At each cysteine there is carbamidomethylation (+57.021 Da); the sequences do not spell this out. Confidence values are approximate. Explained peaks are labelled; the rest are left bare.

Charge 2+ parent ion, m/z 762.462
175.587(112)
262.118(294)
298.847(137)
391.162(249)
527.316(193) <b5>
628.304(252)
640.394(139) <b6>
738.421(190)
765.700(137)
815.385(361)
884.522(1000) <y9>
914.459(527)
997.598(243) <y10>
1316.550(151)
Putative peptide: GKEVLIPVGATAQIK
Estimated confidence: 60%

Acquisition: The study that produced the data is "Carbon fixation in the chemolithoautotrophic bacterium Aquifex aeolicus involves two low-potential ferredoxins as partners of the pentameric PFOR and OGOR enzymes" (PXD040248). The sample was sourced from Aquifex aeolicus. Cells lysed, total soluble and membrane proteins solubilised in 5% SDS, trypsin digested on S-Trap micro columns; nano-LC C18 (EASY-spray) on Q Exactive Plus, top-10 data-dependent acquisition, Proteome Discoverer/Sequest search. Sample conditions: strain: VF5; material: cells; medium: SME mineral medium with H2/CO2 and thiosulfate; time: late exponential phase; extract: soluble fraction. Proteolysis was carried out with trypsin. Peptides were fragmented with HCD.